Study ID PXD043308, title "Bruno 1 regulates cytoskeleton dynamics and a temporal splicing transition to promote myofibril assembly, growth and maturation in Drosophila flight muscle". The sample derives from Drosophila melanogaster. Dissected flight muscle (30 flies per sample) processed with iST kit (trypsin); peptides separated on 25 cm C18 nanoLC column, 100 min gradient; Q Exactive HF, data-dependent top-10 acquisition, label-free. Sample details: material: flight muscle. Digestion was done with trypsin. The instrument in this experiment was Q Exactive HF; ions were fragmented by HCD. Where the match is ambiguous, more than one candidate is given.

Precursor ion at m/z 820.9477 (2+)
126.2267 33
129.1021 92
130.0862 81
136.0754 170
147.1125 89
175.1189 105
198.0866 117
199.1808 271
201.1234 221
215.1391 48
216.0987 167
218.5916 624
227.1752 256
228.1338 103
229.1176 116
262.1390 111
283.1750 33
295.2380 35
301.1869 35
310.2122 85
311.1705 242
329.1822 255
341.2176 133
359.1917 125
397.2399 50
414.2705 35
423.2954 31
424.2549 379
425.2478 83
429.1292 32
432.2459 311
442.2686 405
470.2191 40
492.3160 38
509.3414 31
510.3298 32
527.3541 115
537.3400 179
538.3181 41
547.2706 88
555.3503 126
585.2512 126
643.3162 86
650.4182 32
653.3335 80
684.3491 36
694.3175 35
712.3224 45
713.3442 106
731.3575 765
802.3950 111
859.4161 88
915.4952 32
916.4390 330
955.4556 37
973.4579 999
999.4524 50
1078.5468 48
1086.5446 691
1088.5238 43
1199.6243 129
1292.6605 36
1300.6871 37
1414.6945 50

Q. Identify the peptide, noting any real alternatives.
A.
* IINTLLGGGAPSDGIDK (99%)

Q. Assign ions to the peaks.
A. y1-18 129.1021, y1-17 130.0862, y1 147.1125, int NT-18 198.0866, a2 199.1808, int ID-28 201.1234, int TL 215.1391, int NT 216.0987, b2 227.1752, int IN 228.1338, int ID 229.1176, y2 262.1390, int INT-18 311.1705, int INT 329.1822, b3 341.2176, a4 414.2705, b4-18 424.2549, y4 432.2459, b4 442.2686, a5 527.3541, b5-18 537.3400, b5-17 538.3181, y5 547.2706, b5 555.3503, int PSDGID 585.2512, b6-18 650.4182, y7-18 713.3442, y7 731.3575, y8 802.3950, y9 859.4161, y10 916.4390, y11-18 955.4556, y11 973.4579, y12 1086.5446, y13 1199.6243, y14 1300.6871

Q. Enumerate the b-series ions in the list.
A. b2, b3, b4 and b5.

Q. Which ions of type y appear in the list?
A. y1, y2, y4, y5, y7, y8, y9, y10, y11, y12, y13 and y14.